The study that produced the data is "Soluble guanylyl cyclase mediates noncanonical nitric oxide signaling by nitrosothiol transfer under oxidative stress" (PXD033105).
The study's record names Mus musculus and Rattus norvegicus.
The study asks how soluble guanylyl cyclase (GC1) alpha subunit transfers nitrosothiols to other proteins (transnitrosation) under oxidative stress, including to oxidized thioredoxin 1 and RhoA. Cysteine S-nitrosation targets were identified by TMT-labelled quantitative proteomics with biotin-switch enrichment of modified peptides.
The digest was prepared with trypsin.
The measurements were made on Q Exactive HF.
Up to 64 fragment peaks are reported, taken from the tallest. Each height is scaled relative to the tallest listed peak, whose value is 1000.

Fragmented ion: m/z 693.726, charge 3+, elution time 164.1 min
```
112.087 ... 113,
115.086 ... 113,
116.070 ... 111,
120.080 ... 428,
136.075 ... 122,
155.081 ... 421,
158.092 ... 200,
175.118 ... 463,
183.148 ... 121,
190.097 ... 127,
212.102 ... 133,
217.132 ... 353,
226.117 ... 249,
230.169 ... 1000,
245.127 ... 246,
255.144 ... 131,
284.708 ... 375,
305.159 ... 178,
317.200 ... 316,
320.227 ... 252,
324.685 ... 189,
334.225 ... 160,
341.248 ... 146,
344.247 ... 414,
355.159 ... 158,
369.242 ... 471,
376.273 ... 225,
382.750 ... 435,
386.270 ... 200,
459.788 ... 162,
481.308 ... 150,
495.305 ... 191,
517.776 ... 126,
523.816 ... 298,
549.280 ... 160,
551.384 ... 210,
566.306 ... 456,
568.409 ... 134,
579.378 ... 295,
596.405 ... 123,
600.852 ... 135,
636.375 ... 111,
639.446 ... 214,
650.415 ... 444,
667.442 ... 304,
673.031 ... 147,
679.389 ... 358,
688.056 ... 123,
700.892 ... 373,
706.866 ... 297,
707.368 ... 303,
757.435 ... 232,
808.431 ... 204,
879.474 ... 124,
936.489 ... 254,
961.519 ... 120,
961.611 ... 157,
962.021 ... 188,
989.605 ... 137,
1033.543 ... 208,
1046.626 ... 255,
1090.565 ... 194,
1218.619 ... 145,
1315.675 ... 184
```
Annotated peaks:
| m/z | ion |
|---|---|
| 175.118 | y1 +R |
| 566.306 | y4 +PFF |
| 679.389 | y5 +L |
| 808.431 | y6 +E |
| 879.474 | y7 +A |
| 936.489 | y8 +G |
| 1033.543 | y9 +P |
| 1090.565 | y10 +G |
| 1218.619 | y12 +GA |
| 1315.675 | y13 +P |
| 706.866 | y14(2+) +P |
| 386.270 | b1 +(tmt)-R |
| 596.405 | b3 +PL |
| 667.442 | b4 +A |
| 334.225 | b4(2+) |
| 382.750 | b5(2+) +P |
| 459.788 | b7(2+) +PG |
| 989.605 | b8 +A |
| 495.305 | b8(2+) |
| 1046.626 | b9 +G |
| 523.816 | b9(2+) |
| 600.852 | b11(2+) +PG |
| 636.375 | b12(2+) +A |
| 700.892 | b13(2+) +E |
| 757.435 | b14(2+) +L |
| 158.092 | y1-17 |
| 305.159 | y2-17 |
| 549.280 | y4-17 |
| 579.378 | b3-17 |
| 650.415 | b4-17 |
| 568.409 | a3 |
| 639.446 | a4 |
| 961.611 | a8 |
| 688.056 | prec-17(3+) |
| 155.081 | internal PG |
| 212.102 | internal GPG |
| 217.132 | internal PF-28 |
| 226.117 | internal PGA |
| 245.127 | internal PF |
| 355.159 | internal PGAE |
| 112.087 | immonium R-17 |
| 120.080 | immonium F |
| 230.169 | cleaved tag |
| 707.368 | y14(2+) 13C |
Match: (tmt)-RPLAPPGAGPGAELPFFR
Probability correct: 99%
Could also be: nothing close
Modified residues: a TMT 6/10/11-plex tag on the N-terminus | Chemical formula: C95[13C]4H152N25[15N]O23 | Calculated monoisotopic mass: 2078.1628 Da | Matched intensity: 74% | Bond coverage: 14 of 17 | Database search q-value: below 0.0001 | Precursor neutral mass: 2078.156 Da | Residues the ladder does not order: P2-L3, P15-F17